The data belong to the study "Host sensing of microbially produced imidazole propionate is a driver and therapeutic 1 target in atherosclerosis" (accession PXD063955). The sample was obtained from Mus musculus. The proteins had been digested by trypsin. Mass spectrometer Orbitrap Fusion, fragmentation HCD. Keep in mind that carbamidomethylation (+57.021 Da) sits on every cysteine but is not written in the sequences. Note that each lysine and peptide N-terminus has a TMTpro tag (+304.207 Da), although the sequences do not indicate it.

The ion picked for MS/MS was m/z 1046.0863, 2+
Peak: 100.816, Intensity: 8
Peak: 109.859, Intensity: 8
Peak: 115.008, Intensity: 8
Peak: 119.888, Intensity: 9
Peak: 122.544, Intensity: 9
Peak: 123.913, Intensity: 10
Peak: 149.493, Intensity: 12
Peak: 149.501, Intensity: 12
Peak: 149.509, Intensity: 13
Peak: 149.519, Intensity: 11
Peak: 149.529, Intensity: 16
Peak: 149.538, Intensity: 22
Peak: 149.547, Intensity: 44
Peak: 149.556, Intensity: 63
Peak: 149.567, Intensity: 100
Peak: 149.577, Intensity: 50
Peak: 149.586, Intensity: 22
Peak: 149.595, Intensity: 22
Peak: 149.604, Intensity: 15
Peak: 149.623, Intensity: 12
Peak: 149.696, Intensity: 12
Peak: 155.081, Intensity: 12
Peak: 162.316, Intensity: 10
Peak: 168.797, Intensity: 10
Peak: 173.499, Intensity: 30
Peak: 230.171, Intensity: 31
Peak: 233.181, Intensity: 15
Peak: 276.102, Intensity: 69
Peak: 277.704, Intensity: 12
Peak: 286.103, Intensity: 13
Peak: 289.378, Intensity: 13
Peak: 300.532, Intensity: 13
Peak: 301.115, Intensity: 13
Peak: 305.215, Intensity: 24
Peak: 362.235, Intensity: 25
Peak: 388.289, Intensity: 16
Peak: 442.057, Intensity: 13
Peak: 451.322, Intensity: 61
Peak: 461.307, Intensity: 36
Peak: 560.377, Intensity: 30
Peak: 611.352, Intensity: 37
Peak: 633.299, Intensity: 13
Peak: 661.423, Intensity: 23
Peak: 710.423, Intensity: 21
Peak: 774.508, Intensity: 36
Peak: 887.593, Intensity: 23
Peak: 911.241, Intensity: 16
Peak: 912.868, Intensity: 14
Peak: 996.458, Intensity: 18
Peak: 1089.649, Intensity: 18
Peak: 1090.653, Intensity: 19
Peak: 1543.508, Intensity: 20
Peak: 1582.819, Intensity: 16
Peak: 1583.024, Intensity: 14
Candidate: GVVTLLSDYEVCK - confident, 99%
Elemental formula: C81[13C]14H157N17[15N]4O28S
Monoisotopic mass: 2090.1579 Da
Mass error: +0.1 ppm
Bond coverage: 10 of 12
Order not shown by the fragments: S7-D8, Y9-E10
Marked peaks:
451.322: y1
611.352: y2
461.307: b2
774.508: b5
560.377: b3
362.235: b1
305.215: intact tag
887.593: b6
661.423: b4
710.423: y3
1090.653: b8 isotope
1089.649: b8